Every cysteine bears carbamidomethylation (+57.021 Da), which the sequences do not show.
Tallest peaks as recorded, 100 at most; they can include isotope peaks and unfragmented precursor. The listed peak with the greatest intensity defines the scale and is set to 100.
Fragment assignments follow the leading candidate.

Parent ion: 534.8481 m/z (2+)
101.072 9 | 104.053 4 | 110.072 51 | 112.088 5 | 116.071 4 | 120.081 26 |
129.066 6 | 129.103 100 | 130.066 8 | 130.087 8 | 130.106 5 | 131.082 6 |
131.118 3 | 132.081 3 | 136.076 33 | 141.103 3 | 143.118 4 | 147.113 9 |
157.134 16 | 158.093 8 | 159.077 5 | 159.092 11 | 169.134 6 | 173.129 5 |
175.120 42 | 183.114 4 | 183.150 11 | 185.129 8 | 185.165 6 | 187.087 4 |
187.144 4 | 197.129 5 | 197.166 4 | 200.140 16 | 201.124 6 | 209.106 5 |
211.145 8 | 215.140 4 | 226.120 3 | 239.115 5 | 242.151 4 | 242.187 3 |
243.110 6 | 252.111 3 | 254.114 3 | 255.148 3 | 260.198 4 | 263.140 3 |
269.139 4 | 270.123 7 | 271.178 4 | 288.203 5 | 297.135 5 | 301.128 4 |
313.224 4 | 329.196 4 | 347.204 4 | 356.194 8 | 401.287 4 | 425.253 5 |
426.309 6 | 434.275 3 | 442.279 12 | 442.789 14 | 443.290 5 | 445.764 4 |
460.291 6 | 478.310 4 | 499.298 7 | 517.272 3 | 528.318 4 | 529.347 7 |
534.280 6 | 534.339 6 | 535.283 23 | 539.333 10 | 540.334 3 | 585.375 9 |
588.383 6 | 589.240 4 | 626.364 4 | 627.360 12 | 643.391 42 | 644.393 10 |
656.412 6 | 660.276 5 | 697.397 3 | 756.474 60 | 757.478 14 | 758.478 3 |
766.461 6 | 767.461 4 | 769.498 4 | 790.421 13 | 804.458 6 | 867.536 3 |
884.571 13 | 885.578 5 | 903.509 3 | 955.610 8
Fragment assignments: 101.072 -> imm Q, 112.088 -> imm R-17, 157.134 -> a2, 158.093 -> y1-17, 175.120 -> y1, 185.129 -> b2, 271.178 -> y2-17, 288.203 -> y2, 313.224 -> b3, 356.194 -> int(LNQ), 401.287 -> y3, 426.309 -> b4, 434.275 -> y7-17^2, 442.789 -> y7^2, 443.290 -> y7^2 iso1, 478.310 -> y8^2, 529.347 -> y4, 626.364 -> y5-17, 643.391 -> y5, 644.393 -> y5 iso1, 756.474 -> y6, 757.478 -> y6 iso1, 758.478 -> y6 iso2, 867.536 -> y7-17, 884.571 -> y7, 885.578 -> y7 iso1, 955.610 -> y8
Peptide: LAKLNQILR (probable) / LAKLNQLLR (outside chance)
The sequence fits with Ile and with Leu.
Mods: none | Formula: C48H89N15O12 | Monoisotopic mass: 1067.6815 Da | Precursor error: +0.1 ppm | Measured neutral mass: 1067.682 Da | Order taken from the database: none

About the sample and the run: Sampled organism(s): Neurospora crassa. Proteolysis was carried out with trypsin. Instrument used: Q Exactive.